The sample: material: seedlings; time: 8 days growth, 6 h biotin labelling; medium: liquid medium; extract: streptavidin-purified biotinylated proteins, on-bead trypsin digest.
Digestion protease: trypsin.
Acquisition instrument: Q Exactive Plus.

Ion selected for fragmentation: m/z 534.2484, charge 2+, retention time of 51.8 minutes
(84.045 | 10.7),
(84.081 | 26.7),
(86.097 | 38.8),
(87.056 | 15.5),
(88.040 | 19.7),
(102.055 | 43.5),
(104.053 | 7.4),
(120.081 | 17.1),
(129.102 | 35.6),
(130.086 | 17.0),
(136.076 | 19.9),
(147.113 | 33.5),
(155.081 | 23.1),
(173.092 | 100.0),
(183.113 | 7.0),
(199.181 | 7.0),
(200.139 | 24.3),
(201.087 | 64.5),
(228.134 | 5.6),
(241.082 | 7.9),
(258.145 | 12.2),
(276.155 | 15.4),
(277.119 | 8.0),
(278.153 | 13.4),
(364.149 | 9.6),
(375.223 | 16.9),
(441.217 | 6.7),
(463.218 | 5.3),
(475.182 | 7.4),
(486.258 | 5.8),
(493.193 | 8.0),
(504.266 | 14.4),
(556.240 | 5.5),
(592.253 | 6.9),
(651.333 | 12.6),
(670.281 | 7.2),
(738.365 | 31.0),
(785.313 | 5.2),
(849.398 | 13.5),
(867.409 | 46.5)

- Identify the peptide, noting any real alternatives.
  1. AEESFEVEK | 99%

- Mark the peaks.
  147.113 [y1] | 276.155 [y2] | 375.223 [y3] | 504.266 [y4] | 651.333 [y5] | 738.365 [y6] | 867.409 [y7] | 201.087 [b2] | 129.102 [y1-H2O] | 130.086 [y1-NH3] | 258.145 [y2-H2O] | 486.258 [y4-H2O] | 849.398 [y7-H2O] | 173.092 [a2] | 277.119 [int FE] | 364.149 [int ESF] | 463.218 [int SFEV] | 493.193 [int EESF] | 84.045 [Imm-E-H2O] | 84.081 [Imm-K-NH3] | 102.055 [Imm-E] | 120.081 [Imm-F]

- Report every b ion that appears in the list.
  b2.

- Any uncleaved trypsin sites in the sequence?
  Count: 0.

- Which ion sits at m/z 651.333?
  m/z 651.333 is assigned as y5, that is, the last 5 residues (FEVEK), charge 1+.

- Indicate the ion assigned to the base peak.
  The ion at m/z 173.092 is a2, corresponding to the first 2 residues (AE), charge 1+, minus CO.